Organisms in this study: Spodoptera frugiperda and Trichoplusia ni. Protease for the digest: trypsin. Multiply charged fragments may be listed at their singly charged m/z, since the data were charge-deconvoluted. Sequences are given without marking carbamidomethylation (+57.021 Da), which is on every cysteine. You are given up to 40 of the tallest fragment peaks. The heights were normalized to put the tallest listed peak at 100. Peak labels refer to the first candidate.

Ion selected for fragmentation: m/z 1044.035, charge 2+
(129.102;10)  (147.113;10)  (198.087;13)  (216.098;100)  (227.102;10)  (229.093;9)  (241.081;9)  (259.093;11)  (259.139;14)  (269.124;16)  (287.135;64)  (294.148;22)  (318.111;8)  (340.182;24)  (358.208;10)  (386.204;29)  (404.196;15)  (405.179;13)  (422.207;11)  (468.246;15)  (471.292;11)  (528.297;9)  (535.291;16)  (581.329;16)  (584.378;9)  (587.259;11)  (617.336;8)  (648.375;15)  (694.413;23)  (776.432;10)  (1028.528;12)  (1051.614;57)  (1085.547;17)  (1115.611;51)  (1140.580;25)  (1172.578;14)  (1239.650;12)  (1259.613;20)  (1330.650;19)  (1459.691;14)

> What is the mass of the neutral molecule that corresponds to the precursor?
Subtract 1.00728 from the m/z and multiply the result by 2: 2086.055 Da.

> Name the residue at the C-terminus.
K (lysine).

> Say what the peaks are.
129.102: y1-H2O, 147.113: y1, 198.087: b2-H2O, 216.098: b2, 227.102: internal-PE, 229.093: internal-NN, 259.139: a3, 269.124: b3-H2O, 287.135: b3, 294.148: y2, 358.208: a4, 386.204: b4, 404.196: y3-H2O, 405.179: y3-NH3, 422.207: y3, 468.246: internal-PEIQ, 471.292: y4-CH4SO, 535.291: y4, 581.329: internal-PEIQL, 584.378: y5-CH4SO, 648.375: y5, 694.413: internal-PEIQLL, 776.432: y6, 1051.614: y9-CH4SO, 1115.611: y9

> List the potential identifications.
NTAVMNNNLPEIQLLQM[Oxidation]K [0.99]